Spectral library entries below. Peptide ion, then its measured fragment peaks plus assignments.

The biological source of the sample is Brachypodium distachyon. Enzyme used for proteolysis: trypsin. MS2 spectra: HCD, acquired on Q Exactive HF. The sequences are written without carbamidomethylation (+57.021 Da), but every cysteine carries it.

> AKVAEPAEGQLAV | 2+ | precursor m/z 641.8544
(110.072 0.120)
(118.086 0.353) (y1)
(120.081 0.177)
(129.102 1.000)
(130.086 0.129)
(136.076 0.419)
(141.102 0.108)
(143.118 0.417)
(147.113 0.208)
(157.133 0.244)
(169.097 0.141)
(171.113 0.465) (y2-H2O)
(174.054 0.111)
(175.119 0.321)
(185.128 0.358)
(185.165 0.102)
(186.087 0.311)
(187.108 0.243)
(189.123 0.872) (y2)
(197.128 0.184)
(199.180 0.365)
(200.139 0.349) (b2)
(201.087 0.149)
(214.809 0.533)
(215.139 0.384)
(225.123 0.096)
(238.118 0.097)
(243.134 0.174)
(244.166 0.175)
(278.114 0.118)
(298.140 0.224) (int AEP)
(299.171 0.138) (int GQL)
(299.208 0.138) (b3)
(300.156 0.122) (int VAE)
(302.660 0.197)
(315.130 0.098) (int EGQ)
(327.202 0.114)
(370.245 0.137) (b4)
(372.187 0.175)
(428.252 0.181) (int KVAE)
(435.739 0.101)
(456.243 0.208)
(483.218 0.487) (int PAEGQ)
(491.252 0.131) (b10++)
(499.289 0.694) (b5)
(500.299 0.171)
(508.287 0.212)
(596.302 0.240) (int PAEGQL)
(623.313 0.138)
(667.351 0.240)
(672.406 0.252)
(720.369 0.302)
(784.420 0.218) (y8)
(796.418 0.285) (b8)
(853.433 0.119) (b9)
(872.335 0.159)
(883.427 0.117)
(964.476 0.109) (b10-NH3)
(981.503 0.965) (b10)
(1001.381 0.118)
(1012.465 0.097)
(1038.552 0.209)
(1094.587 0.208) (b11)
(1095.573 0.092)
Assignment confidence: 0.99

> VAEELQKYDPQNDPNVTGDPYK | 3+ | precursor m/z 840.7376
(115.087 0.164)
(129.102 0.242) (y1-H2O)
(136.076 0.390) (immonium Y)
(143.118 0.419) (a2)
(147.113 0.127) (y1)
(171.077 0.174)
(171.113 0.614) (b2)
(175.119 0.160)
(182.045 0.163)
(201.088 0.183)
(212.103 0.183)
(214.119 0.125)
(219.080 0.281)
(226.119 0.213)
(242.150 0.153)
(247.075 0.330)
(259.093 0.172)
(262.151 0.125)
(263.070 0.165)
(278.114 0.131)
(300.157 0.184) (b3)
(302.639 0.389)
(304.096 0.642)
(320.091 0.210)
(330.130 0.160) (int AEE)
(335.134 0.221)
(407.231 0.884) (y3)
(429.199 0.179) (b4)
(439.167 0.175)
(450.230 0.476)
(455.190 0.327) (int DPQN)
(495.748 0.162) (y9++)
(542.281 0.123) (b5)
(564.174 0.115)
(565.257 0.282)
(579.275 0.207) (y5)
(581.198 0.130)
(584.271 0.245) (int PNVTGD)
(636.294 0.375)
(680.327 0.416) (y6)
(681.319 0.115)
(722.837 0.117) (y13++)
(767.333 0.497)
(779.387 0.156) (y7)
(842.507 0.299)
(893.431 0.146) (y8)
(898.369 0.146)
(906.417 0.163)
(914.369 0.260)
(937.403 0.579)
(985.406 0.635)
(990.487 1.000) (y9)
(1001.405 0.975)
(1076.527 0.474) (b9)
(1084.477 0.138)
(1100.467 0.313)
(1105.522 0.188) (y10)
(1150.506 0.212)
(1198.523 0.277)
(1214.522 0.385)
(1219.564 0.184) (y11)
(1220.552 0.131)
(1418.581 0.128)
(1444.670 0.179) (y13)
Assignment confidence: 0.99

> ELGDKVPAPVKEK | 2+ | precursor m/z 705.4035
(110.072 0.455)
(129.102 0.545) (y1-H2O)
(136.076 0.073)
(147.113 0.084) (y1)
(156.077 0.099)
(158.093 0.062)
(166.061 0.129)
(175.119 0.214)
(176.082 0.067)
(197.128 0.059)
(215.139 0.162) (a2)
(221.103 0.614)
(226.118 0.091)
(232.141 0.824)
(239.114 0.102)
(249.098 1.000)
(250.078 0.160)
(252.110 0.066)
(258.145 0.136) (y2-H2O)
(267.108 0.977)
(276.156 0.119) (y2)
(283.140 0.082)
(284.124 0.248)
(286.139 0.068)
(301.152 0.059)
(302.667 0.058)
(325.225 0.080)
(364.124 0.219)
(381.150 0.079)
(382.135 0.080)
(404.251 0.100) (y3)
(413.161 0.109)
(414.172 0.090)
(451.156 0.115)
(492.247 0.064)
(502.168 0.103)
(510.231 0.120)
(520.181 0.131)
(541.261 0.064)
(542.267 0.102)
(543.277 0.076) (b5)
(600.371 0.150) (y5)
(606.323 0.074)
(624.336 0.209) (b6-H2O)
(641.259 0.192)
(642.348 0.254) (b6)
(677.329 0.170)
(687.310 0.124)
(687.769 0.064)
(688.262 0.093)
(696.402 0.193) (parent-H2O++)
(696.774 0.245)
(730.318 0.066)
(768.462 0.682) (y7)
(827.368 0.314)
(867.530 0.127) (y8)
(919.467 0.084)
(924.382 0.061)
(942.396 0.154)
(1029.426 0.400)
(1098.448 0.129)
(1126.440 0.093)
(1144.455 0.978)
(1167.678 0.066) (y11)
Assignment confidence: 0.99

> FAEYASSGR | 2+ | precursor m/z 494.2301
(110.072 0.154)
(113.071 0.046)
(119.050 0.038)
(120.081 0.623) (immonium F)
(129.102 0.313)
(130.087 0.067)
(131.082 0.097)
(136.076 1.000) (immonium Y)
(141.066 0.388)
(147.113 0.109)
(157.134 0.037)
(158.093 0.088) (y1-NH3)
(159.077 0.099)
(175.119 0.324) (y1)
(185.129 0.038)
(186.124 0.046)
(187.145 0.045)
(191.118 0.265) (a2)
(201.087 0.037)
(201.124 0.052)
(204.135 0.075)
(205.098 0.054)
(219.113 0.252) (b2)
(227.103 0.042)
(233.091 0.066)
(247.107 0.039)
(251.151 0.038)
(259.116 0.040)
(265.120 0.094)
(271.177 0.035)
(272.169 0.037)
(275.126 0.044)
(288.202 0.096)
(293.113 0.070)
(294.089 0.045)
(302.655 0.148)
(303.203 0.034)
(304.130 0.060)
(319.174 0.041) (y3)
(348.157 0.057) (b3)
(370.673 0.033)
(406.203 0.113) (y4)
(412.255 0.040)
(431.208 0.050)
(448.234 0.442)
(451.268 0.038)
(477.241 0.184) (y5)
(487.297 0.099)
(559.266 0.083)
(560.256 0.039)
(577.277 0.560)
(580.308 0.035)
(600.381 0.080)
(640.306 0.194) (y6)
(677.357 0.124)
(703.289 0.055)
(715.410 0.085)
(740.339 0.426)
(751.328 0.034) (y7-H2O)
(769.345 0.225) (y7)
(809.361 0.621)
(828.493 0.068)
(837.354 0.083)
(840.378 0.071) (y8)
Assignment confidence: 0.99